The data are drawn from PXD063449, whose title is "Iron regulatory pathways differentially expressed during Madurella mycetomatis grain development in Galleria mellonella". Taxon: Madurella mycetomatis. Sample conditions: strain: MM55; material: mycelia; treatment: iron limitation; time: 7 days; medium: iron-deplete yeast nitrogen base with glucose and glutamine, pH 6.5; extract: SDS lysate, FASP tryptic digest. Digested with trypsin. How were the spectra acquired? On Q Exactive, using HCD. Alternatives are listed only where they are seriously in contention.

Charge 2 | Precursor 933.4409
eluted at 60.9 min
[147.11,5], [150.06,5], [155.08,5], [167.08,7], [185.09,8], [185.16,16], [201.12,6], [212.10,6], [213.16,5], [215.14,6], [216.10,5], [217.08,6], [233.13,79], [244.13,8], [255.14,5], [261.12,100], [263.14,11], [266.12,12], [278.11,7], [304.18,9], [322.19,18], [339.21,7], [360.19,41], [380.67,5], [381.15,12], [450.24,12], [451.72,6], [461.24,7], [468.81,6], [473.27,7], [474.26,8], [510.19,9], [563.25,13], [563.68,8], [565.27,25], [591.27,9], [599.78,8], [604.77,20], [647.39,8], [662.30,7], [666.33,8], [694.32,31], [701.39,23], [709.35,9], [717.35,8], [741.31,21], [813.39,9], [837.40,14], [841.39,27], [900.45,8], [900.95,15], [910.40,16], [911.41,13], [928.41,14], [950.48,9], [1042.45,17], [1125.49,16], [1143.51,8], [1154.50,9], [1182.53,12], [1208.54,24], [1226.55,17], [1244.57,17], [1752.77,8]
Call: ALHQDEFSNTTPYVIM
Assignment confidence: 0.99
Formula: C83H124N20O27S
Calculated monoisotopic mass: 1864.8665 Da
Error: +0.4 ppm
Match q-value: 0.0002
Source protein: Calnexin (MMYC01_207645, A0A175VV02)
Protein positions: 159-174
Protein's organism: Madurella mycetomatis
Fragment assignments:
m/z 150.06: y1
m/z 263.14: y2
m/z 304.18: b3-H2O
m/z 322.19: b3
m/z 360.19: int PYV
m/z 381.15: int HQD
m/z 450.24: b4
m/z 461.24: int TPYV
m/z 473.27: int PYVI
m/z 510.19: int HQDE
m/z 563.25: b10-H2O++
m/z 565.27: b5
m/z 662.30: b12-H2O++
m/z 694.32: b6
m/z 813.39: a7
m/z 841.39: b7
m/z 910.40: b8-H2O
m/z 928.41: b8
m/z 1042.45: b9
m/z 1125.49: b10-H2O
m/z 1143.51: b10
m/z 1226.55: b11-H2O
m/z 1244.57: b11